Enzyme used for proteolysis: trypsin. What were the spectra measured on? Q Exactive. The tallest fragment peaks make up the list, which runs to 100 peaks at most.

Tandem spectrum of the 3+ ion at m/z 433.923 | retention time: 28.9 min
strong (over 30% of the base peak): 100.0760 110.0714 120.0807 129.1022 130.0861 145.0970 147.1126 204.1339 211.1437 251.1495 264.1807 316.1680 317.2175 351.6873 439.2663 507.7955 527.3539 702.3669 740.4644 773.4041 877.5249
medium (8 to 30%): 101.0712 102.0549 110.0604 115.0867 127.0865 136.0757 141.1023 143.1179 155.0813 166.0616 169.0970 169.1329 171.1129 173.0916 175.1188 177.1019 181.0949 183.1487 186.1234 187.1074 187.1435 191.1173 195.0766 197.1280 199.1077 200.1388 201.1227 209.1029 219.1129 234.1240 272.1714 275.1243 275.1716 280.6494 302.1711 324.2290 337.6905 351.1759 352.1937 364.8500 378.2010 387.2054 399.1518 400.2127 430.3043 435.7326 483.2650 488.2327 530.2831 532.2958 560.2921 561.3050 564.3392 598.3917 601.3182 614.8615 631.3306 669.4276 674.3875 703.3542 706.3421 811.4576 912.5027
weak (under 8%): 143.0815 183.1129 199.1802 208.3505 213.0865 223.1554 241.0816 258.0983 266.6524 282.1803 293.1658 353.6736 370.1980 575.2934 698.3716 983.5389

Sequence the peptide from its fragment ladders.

The precursor, m/z 433.923 with charge state 3+, has neutral mass 1298.747 Da.

Start at 19.018 (water plus a proton) and follow the y series from the C-terminus:
y1 147.1126: +128.0948 = K
y2 204.1339: +57.0213 = G
y3 317.2175: +113.0836 = L/I
y4 430.3043: +113.0868 = L/I
y5 527.3539: +97.0496 = P
y6 598.3917: +71.0378 = A
y7 669.4276: +71.0359 = A
y8 740.4644: +71.0368 = A
y9 877.5249: +137.0605 = H
From the end of the y ladder to the whole peptide (MH+): 422.23 = a stretch of undetermined residues

b series, N-terminal end first, starting from the mass of a proton (1.007):
b2 173.0916: +172.0843 = a gap (could be A + T, in either order)
b ion 560.2921: +387.2005 = a stretch of undetermined residues
b ion 631.3306: +71.0385 = A
b ion 702.3669: +71.0363 = A
b ion 773.4041: +71.0372 = A
b ion 983.5389: +210.1348 = a gap (could be L/I + P, in either order)
Delta mass, final b ion to full peptide (MH+ minus water): 298.20 = a stretch of undetermined residues

b 173.0916 plus y 877.5249 differs from the neutral mass plus two protons by 250.15 = a gap (could be H + L/I, in either order)

Reading, N- to C-terminus: (172.0843 Da)(250.15 Da)HAAAPLLGK (unresolved stretches are given as masses). Mass does not tell L from I, so L stands for either.

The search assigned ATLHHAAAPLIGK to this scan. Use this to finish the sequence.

172.0843 = AT (calculated 172.085)
250.15 = LH (calculated 250.143)
Total: 1298.746 Da calculated, 1298.747 Da from the precursor.

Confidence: very strong, 99%
Identified fragments: 110.0714 H immonium; 115.0867 int. AA-CO; 129.1022 y1-H2O; 130.0861 y1-NH3; 141.1023 int. AP-CO; 143.0815 int. AA; 143.1179 int. IG-CO; 145.0970 a2; 147.1126 y1; 155.0813 b2-H2O; 169.0970 int. AP; 171.1129 int. IG; 173.0916 b2; 183.1487 int. PL-CO; 186.1234 y2-H2O; 187.1074 y2-NH3; 204.1339 y2; 209.1029 int. HA; 211.1437 int. PL; 223.1554 int. LH-CO; 251.1495 int. LH; 264.1807 y5²⁺; 275.1243 int. HH; 280.6494 b5²⁺; 282.1803 int. APL; 316.1680 b6²⁺; 317.2175 y3; 324.2290 int. PLI; 351.1759 int. HAAA; 351.6873 b7²⁺; 378.2010 b8-H2O²⁺; 387.2054 b8²⁺; 430.3043 y4; 435.7326 b9²⁺; 439.2663 y9²⁺; 483.2650 b10-H2O²⁺; 507.7955 y10²⁺; 527.3539 y5; 532.2958 a5; 560.2921 b5; 564.3392 y11²⁺; 598.3917 y6; 614.8615 y12²⁺; 631.3306 b6; 669.4276 y7; 702.3669 b7; 740.4644 y8; 773.4041 b8; 877.5249 y9; 983.5389 b10